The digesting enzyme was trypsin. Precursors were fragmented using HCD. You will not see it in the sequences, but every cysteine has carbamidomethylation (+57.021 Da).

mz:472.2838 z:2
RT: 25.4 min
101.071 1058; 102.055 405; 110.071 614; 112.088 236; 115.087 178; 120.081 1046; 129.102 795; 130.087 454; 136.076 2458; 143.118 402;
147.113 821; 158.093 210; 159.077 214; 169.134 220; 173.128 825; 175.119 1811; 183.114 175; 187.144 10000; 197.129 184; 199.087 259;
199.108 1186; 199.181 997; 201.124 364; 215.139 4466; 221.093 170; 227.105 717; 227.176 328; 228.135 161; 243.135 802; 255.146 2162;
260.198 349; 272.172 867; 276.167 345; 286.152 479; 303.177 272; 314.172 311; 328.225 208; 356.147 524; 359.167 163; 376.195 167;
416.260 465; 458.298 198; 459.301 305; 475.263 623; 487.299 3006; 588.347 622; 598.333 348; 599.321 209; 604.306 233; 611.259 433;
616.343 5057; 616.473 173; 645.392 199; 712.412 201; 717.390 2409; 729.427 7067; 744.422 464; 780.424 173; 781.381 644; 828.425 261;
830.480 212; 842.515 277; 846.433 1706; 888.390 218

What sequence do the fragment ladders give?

The precursor's neutral mass is 942.553 Da, given m/z 472.2838 and charge 2+.

y ladder as read from the C-terminus, with water plus a proton (19.018) as the base:
y1 175.119: +156.101 = R
y2 303.177: +128.058 = Q
y3 416.260: +113.083 = L/I
y4 487.299: +71.039 = A
y5 616.343: +129.044 = E
y6 729.427: +113.084 = L/I
y7 842.515: +113.088 = L/I
Going from the last y ion to the whole peptide (MH+): 101.05 = T

Stepping through the b ions from the N-terminus, beginning from a proton (1.007):
b2 215.139: +214.132 = a gap that may be L/I + T (this step gives no order)
b3 328.225: +113.086 = L/I

The match is the peptide TLIEAIQR. Its calculated mass is 942.550 Da. The mass differences alone cannot distinguish L from I.

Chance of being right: 99%
Peak annotations: 175.119 y1 | 303.177 y2 | 416.260 y3 | 487.299 y4 | 616.343 y5 | 729.427 y6 | 842.515 y7 | 215.139 b2 | 328.225 b3 | 158.093 y1-NH3 | 286.152 y2-NH3 | 598.333 y5-H2O | 599.321 y5-NH3 | 197.129 b2-H2O | 187.144 a2 | 199.181 int. LI-CO | 227.176 int. LI | 243.135 int. IE | 314.172 int. IEA | 101.071 immonium Q | 102.055 immonium E | 112.088 immonium R-NH3